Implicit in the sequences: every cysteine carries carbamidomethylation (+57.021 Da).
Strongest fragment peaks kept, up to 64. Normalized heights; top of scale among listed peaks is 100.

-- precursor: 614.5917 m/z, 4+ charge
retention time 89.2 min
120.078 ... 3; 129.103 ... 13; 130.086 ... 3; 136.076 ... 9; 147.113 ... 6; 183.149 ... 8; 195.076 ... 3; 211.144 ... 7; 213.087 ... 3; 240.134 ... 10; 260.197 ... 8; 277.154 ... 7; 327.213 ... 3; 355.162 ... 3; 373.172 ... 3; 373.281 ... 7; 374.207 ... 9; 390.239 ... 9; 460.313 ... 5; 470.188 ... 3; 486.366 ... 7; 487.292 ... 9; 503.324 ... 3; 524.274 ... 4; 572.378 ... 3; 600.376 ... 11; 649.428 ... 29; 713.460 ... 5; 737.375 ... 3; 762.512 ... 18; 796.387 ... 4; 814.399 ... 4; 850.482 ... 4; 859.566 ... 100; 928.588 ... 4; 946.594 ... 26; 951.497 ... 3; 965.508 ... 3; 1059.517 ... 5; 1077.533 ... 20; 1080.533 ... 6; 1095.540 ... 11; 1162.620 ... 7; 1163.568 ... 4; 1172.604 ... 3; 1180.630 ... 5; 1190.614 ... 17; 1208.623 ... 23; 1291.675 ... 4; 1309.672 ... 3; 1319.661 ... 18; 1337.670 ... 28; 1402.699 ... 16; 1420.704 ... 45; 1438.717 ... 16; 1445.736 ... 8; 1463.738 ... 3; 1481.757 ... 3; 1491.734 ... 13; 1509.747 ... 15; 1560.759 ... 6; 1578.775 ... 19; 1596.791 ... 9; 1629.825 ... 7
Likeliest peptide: EKDN(deam)GIRPPSLETASPLYLLLK (0.98)
Formula: C111H183N27O35 | Mass error: +0.3 ppm | Explained intensity: 85% | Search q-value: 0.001
Matched peaks:
- 859.57: y7+
- 1420.70: b13-H2O+
- 649.43: y5+
- 1337.67: b12+
- 946.59: y8+
- 1208.62: b11+
- 1077.53: b10-H2O+
- 1578.78: b15-H2O+
- 1319.66: b12-H2O+
- 762.51: y6+
- 1190.61: b11-H2O+
- 1438.72: b13+
- 1509.75: b14+
- 1491.73: b14-H2O+
- 129.10: y1-H2O+
- 600.38: int PLYLL
- 1095.54: b10+
- 240.13: b2-H2O+
- 487.29: int PLYL
- 1596.79: b15+
- 374.21: int PLY
- 390.24: int LYL
- 136.08: immonium Y
- 260.20: y2+
- 183.15: int PL-CO
- 211.14: int PL
- 277.15: int LY
- 486.37: y4+
- 373.28: y3+
- 147.11: y1+
- 1180.63: a11+
- 713.46: int PLYLLL
- 524.27: int PPSLE
- 796.39: b7-H2O+
- 928.59: y8-H2O+
- 814.40: b7+
- 470.19: b4-H2O+
- 355.16: b3-H2O+
- 1309.67: a12+
- 503.32: int LYLL
- 130.09: y1-NH3+
- 373.17: b3+
- 327.21: int GIR
- 1481.76: a14+

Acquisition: Enzyme used for proteolysis: trypsin. Mass spectrometer: Q Exactive.